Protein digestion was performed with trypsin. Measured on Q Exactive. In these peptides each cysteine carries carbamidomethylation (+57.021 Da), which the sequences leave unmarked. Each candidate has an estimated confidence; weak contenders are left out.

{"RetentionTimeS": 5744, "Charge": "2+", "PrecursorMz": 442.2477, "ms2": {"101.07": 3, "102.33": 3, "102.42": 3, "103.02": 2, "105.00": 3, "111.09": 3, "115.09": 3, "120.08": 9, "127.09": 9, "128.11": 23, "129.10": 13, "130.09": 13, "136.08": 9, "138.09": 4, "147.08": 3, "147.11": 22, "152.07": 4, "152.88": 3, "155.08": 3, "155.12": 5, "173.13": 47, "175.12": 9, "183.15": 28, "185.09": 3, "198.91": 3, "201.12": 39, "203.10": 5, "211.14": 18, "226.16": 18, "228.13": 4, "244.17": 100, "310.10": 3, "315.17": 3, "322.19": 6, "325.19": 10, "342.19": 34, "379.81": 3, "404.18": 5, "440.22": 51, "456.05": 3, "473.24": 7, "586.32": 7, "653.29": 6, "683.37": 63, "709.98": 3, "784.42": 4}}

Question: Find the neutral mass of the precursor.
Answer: It is 882.481 Da, since (m/z − 1.00728) × 2 gives that value.

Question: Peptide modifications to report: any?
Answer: No.

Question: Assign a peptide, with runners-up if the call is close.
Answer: {"VTPINDPK": "almost certain, 99%"}

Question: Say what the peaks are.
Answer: 129.10 y1-H2O+, 130.09 y1-NH3+, 147.11 y1+, 173.13 a2+, 183.15 internal PI-CO, 201.12 b2+, 211.14 internal PI, 226.16 y2-H2O+, 228.13 internal IN, 244.17 y2+, 325.19 internal PIN, 342.19 y6++, 440.22 internal PIND, 473.24 y4+, 586.32 y5+, 683.37 y6+, 784.42 y7+

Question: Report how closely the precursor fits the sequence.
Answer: The theoretical m/z is 442.2478, which gives an error of -0.3 ppm.

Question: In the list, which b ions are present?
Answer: b2.

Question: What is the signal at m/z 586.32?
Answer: At m/z 586.32 the ion is y5+, which denotes the last 5 residues (INDPK), charge 1+.

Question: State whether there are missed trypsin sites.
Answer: No.